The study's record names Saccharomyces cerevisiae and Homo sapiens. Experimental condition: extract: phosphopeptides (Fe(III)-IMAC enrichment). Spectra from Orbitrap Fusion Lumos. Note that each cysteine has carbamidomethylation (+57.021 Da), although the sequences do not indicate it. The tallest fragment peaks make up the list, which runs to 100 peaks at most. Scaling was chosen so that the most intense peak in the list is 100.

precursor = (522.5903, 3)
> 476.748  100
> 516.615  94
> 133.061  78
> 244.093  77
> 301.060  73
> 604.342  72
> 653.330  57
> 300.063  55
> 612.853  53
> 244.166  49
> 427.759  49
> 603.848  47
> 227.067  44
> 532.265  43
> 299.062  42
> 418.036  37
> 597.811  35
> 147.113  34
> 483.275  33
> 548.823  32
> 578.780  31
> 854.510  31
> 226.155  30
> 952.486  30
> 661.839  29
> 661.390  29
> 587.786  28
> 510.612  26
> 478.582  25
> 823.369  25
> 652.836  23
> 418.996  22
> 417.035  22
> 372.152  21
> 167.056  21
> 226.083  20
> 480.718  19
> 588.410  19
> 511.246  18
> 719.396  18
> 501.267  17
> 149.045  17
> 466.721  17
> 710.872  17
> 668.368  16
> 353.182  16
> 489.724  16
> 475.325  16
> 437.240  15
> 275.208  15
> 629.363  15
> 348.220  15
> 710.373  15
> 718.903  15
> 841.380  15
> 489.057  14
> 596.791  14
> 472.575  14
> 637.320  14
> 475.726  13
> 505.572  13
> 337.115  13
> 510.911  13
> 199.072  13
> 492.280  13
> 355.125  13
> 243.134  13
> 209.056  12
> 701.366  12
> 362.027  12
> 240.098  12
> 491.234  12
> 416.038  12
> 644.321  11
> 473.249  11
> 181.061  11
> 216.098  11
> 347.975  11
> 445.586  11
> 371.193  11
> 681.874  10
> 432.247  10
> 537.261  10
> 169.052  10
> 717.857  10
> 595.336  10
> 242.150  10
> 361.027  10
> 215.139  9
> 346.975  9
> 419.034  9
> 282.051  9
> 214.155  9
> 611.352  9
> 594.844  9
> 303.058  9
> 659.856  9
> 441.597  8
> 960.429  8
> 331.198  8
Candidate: DQQLEPKKS(+79.97)TSPK
How sure: 75%
Alternative assignments: DQQLEPKKSTS(+79.97)PK [15%]; DQQLEPKKST(+79.97)SPK [5%]
Neutral mass: 1564.749 Da
Peaks accounted for (best match):
147.113: y1
244.166: y2
331.198: y3
432.247: y4
952.486: y8
476.748: y8^2
597.811: y10^2
661.839: y11^2
244.093: b2
372.152: b3
226.155: y2-18
501.267: y5-98
629.363: y6-98
854.510: y8-98
427.759: y8-98^2
492.280: y9-98^2
532.265: y9-18^2
548.823: y10-98^2
612.853: y11-98^2
652.836: y11-18^2
653.330: y11-17^2
226.083: b2-18
227.067: b2-17
355.125: b3-17
216.098: a2
353.182: int. QLE-18
371.193: int. QLE